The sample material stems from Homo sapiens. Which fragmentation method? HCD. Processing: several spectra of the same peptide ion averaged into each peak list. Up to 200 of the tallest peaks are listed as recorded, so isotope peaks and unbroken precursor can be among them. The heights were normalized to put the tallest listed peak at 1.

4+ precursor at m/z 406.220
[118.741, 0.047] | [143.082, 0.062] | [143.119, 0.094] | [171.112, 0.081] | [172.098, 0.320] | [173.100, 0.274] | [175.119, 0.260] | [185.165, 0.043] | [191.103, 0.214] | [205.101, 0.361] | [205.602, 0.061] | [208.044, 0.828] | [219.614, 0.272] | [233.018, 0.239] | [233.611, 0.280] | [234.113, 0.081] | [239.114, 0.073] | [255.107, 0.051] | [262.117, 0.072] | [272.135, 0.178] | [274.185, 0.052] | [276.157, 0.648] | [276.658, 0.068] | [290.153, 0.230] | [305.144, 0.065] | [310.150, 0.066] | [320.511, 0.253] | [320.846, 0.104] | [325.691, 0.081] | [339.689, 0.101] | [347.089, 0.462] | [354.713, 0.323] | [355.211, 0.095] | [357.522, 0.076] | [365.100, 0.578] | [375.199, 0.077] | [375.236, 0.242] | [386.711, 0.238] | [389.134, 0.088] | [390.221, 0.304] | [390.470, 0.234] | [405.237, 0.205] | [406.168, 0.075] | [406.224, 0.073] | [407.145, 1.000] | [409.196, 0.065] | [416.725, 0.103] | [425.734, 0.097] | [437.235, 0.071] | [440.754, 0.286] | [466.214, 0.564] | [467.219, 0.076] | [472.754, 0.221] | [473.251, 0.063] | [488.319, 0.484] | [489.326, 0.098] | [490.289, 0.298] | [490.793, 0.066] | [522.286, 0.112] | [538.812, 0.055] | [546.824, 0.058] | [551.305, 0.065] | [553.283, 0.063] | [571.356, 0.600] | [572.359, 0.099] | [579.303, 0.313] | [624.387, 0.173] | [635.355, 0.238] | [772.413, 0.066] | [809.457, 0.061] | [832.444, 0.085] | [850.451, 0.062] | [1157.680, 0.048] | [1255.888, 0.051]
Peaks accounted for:
y_1 +R	175.12
y_2 +V	274.19
y_3 +T	375.24
y_4 +L	488.32
y_5 +M[+15.9949]	635.36
y_6 +H	772.41
y_6^2	386.71
y_7^2 +T	437.24
y_8^2 +A	472.75
y_9^2 +V	522.29
b_2 +DR	272.14
b_3 +H	409.20
b_3^2	205.10
b_4 +G	466.21
b_4^2	233.61
b_5 +L	579.30
b_5^2	290.15
b_6^2 +V	339.69
b_8 +AT	850.45
b_8^2	425.73
y_5-CH4SO	571.36
y_6-CH4SO^2	354.71
y_7-CH4SO	809.46
y_7-CH4SO^2	405.24
y_8-CH4SO^2	440.75
y_9-CH4SO^2	490.29
b_2-NH3	255.11
b_8-H2O	832.44
b_8-H2O^2	416.73
a_5	551.31
precursor-CH4SO^4	390.22
precursor^4	406.22
int ATH	310.15
b_3^2 13C	205.60
b_4^2 13C	234.11
y_6-CH4SO^2 13C	355.21
precursor-CH4SO^4 13C	390.47
b_4 13C	467.22
y_8^2 13C	473.25
y_4 13C	489.33
y_9-CH4SO^2 13C	490.79
y_5-CH4SO 13C	572.36
Call: DRHGLVATHM[+15.9949]LTVR (0.99)
Elemental formula: C68H116N24O20S | Matched intensity: 53% | From protein: Desmocollin-1 (DSC1, Q08554) | Residues: 650-663 | Protein's organism: Homo sapiens | Residues the ladder does not order: D1-R2